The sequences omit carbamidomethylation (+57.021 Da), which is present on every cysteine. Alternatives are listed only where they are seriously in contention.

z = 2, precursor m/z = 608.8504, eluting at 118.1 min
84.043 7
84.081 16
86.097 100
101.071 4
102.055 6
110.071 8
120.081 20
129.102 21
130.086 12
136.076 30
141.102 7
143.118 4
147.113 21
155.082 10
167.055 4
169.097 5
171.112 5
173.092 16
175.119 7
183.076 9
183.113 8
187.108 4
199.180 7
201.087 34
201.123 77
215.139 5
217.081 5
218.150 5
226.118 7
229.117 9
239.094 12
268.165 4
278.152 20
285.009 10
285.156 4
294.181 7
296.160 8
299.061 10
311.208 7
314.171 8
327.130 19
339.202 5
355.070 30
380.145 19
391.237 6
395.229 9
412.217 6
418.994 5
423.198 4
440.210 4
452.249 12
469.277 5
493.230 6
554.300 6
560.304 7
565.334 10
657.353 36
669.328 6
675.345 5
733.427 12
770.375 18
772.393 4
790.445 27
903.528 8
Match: EALLGPALGTFK (0.99)
Mods: none | Calculated mass: 1215.6863 Da | Precursor mass error: -0.1 ppm | Explained intensity: 45% | Bonds covered: 9 of 11 | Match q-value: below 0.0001 | Protein: Rho GDP-dissociation inhibitor-related (G4VK76) | Taxon: Schistosoma mansoni | Residues the ladder does not order: E1-A2, P6-A7
Peak annotations:
  84.081 immonium K-NH3
  86.097 immonium L/I
  102.055 a1
  120.081 immonium F
  129.102 y1-H2O
  130.086 y1-NH3
  147.113 y1
  173.092 a2
  183.076 b2-H2O
  201.087 b2
  226.118 GPA internal
  268.165 LGP internal
  294.181 y2
  296.160 b3-H2O
  314.171 b3
  339.202 LGPA internal
  395.229 y3
  452.249 y4
  565.334 y5
  733.427 y7
  790.445 y8
  903.528 y9

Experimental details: Material from Schistosoma mansoni was analysed. Sample conditions: material: male posterior third (back end); time: adult, 45 days after mouse infection; sex: male. For digestion, trypsin was used.